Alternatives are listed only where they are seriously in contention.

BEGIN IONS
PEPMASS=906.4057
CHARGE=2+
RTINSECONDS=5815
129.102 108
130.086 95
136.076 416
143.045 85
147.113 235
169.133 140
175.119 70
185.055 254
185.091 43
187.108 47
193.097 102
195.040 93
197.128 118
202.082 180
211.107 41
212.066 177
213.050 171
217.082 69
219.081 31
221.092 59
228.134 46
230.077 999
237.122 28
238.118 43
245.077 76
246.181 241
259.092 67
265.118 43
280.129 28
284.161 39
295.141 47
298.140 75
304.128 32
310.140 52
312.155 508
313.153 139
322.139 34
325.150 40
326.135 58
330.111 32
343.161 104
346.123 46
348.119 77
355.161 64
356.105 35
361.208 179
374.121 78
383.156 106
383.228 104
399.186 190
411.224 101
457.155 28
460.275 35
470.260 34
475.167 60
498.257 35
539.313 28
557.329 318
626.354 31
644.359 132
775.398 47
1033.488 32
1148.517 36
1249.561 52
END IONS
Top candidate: DNLGYTDEEMSPVDVK (0.99)
Monoisotopic mass: 1810.7931 Da
Intensity explained: 81%
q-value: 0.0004
Taxon: Chlamydomonas reinhardtii
Neutral mass: 1810.797 Da
Peak identities:
230.077: b2
312.155: int PVD
136.076: Imm-Y
557.329: y5
246.181: y2
147.113: y1
399.186: int SPVD
202.082: a2
361.208: y3
212.066: b2-H2O
213.050: b2-NH3
169.133: int PV-CO
644.359: y6
197.128: int PV
129.102: y1-H2O
383.156: b4-NH3
343.161: b3
193.097: int GY-CO
411.224: int PVDV
130.086: y1-NH3
374.121: int DEE
245.077: int DE
217.082: int TD
259.092: int EE
475.167: int TDEE
221.092: int GY
326.135: b3-NH3
1249.561: y11
775.398: y7
346.123: int TDE
228.134: int NL
265.118: int YT
185.091: int SP
325.150: b3-H2O
284.161: int SPV
1148.517: y10
460.275: y4
356.105: int DEE-H2O
322.139: int GYT
304.128: int GYT-H2O
1033.488: y9
219.081: int MS
626.354: y6-H2O
237.122: int YT-CO
539.313: y5-H2O

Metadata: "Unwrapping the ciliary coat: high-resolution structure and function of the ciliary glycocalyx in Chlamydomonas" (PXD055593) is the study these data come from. The sample derives from Chlamydomonas reinhardtii. Sample details: strain: M32; genotype: wild type; material: isolated cilia. Peptides were generated by digestion with trypsin. Instrument used: Q Exactive HF. Fragmentation used: HCD.